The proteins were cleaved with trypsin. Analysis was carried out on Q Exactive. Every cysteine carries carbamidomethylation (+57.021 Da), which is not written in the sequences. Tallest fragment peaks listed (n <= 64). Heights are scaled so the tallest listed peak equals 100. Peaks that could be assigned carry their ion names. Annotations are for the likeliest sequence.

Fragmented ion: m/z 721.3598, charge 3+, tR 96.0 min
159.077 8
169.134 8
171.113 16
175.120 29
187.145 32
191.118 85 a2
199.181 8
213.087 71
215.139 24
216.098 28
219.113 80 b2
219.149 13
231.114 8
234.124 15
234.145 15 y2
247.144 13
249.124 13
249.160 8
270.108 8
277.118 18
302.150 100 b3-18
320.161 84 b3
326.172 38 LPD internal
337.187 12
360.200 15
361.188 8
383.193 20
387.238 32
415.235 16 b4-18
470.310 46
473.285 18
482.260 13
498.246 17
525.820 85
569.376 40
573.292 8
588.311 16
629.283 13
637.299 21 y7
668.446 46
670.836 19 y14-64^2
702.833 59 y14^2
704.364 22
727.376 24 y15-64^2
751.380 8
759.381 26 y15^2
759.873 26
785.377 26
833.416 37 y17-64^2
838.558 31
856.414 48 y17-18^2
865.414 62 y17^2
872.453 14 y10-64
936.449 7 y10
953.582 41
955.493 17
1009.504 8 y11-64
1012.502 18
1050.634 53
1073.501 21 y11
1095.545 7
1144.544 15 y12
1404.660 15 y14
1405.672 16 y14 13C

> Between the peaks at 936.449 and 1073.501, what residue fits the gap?
The spacing comes out at 137.052. That corresponds to histidine (H), residue mass 137.059.

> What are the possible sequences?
{"AFTLPDLPYAHDALAAGGM(ox)SK": "firm, 99%"}

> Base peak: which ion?
Identity of m/z 302.150: b3-18 - the first 3 residues (AFT), charge 1+ after loss of water.